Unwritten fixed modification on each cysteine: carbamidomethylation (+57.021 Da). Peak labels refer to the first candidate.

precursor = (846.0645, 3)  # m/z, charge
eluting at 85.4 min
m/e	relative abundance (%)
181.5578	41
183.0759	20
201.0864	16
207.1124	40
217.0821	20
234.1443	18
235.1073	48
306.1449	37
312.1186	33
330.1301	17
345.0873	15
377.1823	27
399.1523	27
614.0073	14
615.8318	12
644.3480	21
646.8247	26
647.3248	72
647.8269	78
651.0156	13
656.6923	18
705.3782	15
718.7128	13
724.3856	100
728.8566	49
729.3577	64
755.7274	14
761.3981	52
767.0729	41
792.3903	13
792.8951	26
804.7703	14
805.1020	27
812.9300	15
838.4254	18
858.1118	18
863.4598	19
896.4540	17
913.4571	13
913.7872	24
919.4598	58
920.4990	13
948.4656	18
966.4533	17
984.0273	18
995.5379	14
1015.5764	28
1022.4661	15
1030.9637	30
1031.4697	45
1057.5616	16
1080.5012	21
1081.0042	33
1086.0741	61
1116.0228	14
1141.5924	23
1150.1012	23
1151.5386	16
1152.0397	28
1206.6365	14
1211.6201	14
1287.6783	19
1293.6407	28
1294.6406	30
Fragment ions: 995.5379 = y9, 1211.6201 = y11, 966.4533 = y17^2, 1030.9637 = y18^2, 1080.5012 = y19^2, 1116.0228 = y20^2, 1151.5386 = y21^2, 235.1073 = b2, 306.1449 = b3, 377.1823 = b4, 1022.4661 = y18-NH3^2, 207.1124 = a2, 1031.4697 = y18^2 isotope, 1081.0042 = y19^2 isotope, 1152.0397 = y21^2 isotope
Suggested sequence: AYAAVEEDEM[Oxidation]SLSEGEAIEVIHK (confidence 90%)
Modifications: oxidation on M10; Chemical formula: C108H170N26O42S; Share of listed intensity explained: 23%; Backbone bonds with an ion: 7 of 22; Protein match: Neutrophil cytosol factor 1 (Ncf1, Q09014); Taxon: Mus musculus; Observed mass: 2535.172 Da; Stretches of unproven order: A1-Y2, E7-L12, S13-E14, G15-K23

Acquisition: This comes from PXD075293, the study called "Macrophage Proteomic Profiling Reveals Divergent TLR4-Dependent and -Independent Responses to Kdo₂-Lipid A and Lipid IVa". Species: Mus musculus. Sample conditions: strain: immortalized bone-marrow-derived macrophages (iBMDM); material: cells; genotype: wild type; treatment: Pam3CSK4 priming then transfected Kdo2-lipid A (double stimulation); time: 6 h priming then 24 h transfection. Digestion protease: trypsin. How were the spectra acquired? On LTQ Orbitrap Elite, using HCD.